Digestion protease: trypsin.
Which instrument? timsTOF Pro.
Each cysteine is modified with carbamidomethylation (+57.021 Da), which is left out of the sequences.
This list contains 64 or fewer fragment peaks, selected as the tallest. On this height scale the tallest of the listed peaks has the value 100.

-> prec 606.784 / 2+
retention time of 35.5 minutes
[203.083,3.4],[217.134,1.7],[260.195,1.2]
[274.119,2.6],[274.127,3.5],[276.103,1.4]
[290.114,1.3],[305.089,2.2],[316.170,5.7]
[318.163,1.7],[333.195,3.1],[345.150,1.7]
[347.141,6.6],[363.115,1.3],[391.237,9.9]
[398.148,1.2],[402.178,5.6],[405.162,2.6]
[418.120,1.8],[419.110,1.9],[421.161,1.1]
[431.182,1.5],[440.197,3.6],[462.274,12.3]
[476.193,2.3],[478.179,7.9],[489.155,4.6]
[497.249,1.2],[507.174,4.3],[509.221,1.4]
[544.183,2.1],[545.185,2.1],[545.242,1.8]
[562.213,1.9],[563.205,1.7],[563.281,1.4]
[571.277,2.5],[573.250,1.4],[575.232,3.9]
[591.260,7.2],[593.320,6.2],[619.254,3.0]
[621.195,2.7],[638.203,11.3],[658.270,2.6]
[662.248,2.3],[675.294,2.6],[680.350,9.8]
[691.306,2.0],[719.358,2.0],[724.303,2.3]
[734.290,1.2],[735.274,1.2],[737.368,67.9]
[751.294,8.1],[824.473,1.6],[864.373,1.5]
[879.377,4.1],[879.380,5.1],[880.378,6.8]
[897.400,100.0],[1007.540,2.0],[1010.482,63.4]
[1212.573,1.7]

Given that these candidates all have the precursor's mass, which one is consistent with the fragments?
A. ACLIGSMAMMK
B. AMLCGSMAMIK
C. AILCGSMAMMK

The answer is AMLCGSMAMIK, option B.

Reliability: 99%
Fragment ions: 203.083 is b2, 260.195 is y2, 274.119 is int. LC, 276.103 is int. GSM, 290.114 is int. SMA, 305.089 is int. CGS, 316.170 is b3, 347.141 is int. GSMA, 391.237 is y3, 405.162 is int. MLC, 440.197 is y8-18^2+, 462.274 is y4, 476.193 is b4, 593.320 is y5, 680.350 is y6, 719.358 is y7-18, 737.368 is y7, 751.294 is b7, 879.380 is y8-18, 880.378 is y8-17, 897.400 is y8, 1010.482 is y9